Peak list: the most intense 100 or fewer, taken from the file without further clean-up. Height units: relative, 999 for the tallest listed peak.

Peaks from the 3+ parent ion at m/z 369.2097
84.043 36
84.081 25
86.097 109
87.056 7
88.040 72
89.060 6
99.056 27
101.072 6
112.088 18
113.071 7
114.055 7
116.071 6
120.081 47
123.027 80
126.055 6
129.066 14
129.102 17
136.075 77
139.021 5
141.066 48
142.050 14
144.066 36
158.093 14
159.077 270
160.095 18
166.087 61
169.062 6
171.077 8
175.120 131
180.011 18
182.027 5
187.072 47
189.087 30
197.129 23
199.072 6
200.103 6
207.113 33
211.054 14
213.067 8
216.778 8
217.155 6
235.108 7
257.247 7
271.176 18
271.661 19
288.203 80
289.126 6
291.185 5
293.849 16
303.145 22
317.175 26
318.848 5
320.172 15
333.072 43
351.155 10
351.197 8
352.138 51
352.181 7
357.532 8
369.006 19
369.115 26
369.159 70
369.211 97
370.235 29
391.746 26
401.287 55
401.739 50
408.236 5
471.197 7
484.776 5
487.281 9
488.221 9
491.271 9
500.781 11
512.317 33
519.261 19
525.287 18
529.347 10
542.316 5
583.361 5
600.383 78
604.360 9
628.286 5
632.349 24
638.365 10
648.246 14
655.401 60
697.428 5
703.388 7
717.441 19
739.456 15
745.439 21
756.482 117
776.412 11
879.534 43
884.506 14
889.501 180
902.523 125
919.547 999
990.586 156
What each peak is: 175.120 -> y1 +R, 288.203 -> y2 +L, 401.287 -> y3 +I, 529.347 -> y4 +Q, 600.383 -> y5 +A, 756.482 -> y6 +R, 919.547 -> y7 +Y, 990.586 -> y8 +A, 187.072 -> b2 +DA, 158.093 -> y1-17, 271.176 -> y2-17, 512.317 -> y4-17, 583.361 -> y5-17, 739.456 -> y6-17, 902.523 -> y7-17, 487.281 -> y8-17(2+), 169.062 -> b2-18, 488.221 -> b4-18, 88.040 -> a1, 159.077 -> a2, 369.211 -> p(3+), 200.103 -> int AQ, 207.113 -> int AY-28, 235.108 -> int AY, 320.172 -> int YR, 84.043 -> imm Q-17, 86.097 -> imm L/I, 101.072 -> imm Q, 112.088 -> imm R-17, 136.075 -> imm Y
Best hit: DAYRAQILR
Assignment confidence: 0.99
Modified residues: none
Calculated mass: 1104.6040 Da
Error: +3.0 ppm
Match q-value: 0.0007
Protein: Fidgetin-like protein 1 (FIGNL1, Q6PIW4)
Residues: 32-40
Organism: Homo sapiens
Precursor neutral mass: 1104.607 Da
Stretches of unproven order: none

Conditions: Source species: Homo sapiens. The sample: extract: MHC class I immunoprecipitated peptides. The analysis was done without digesting the sample with a protease. Instrument for these spectra: orbitrap.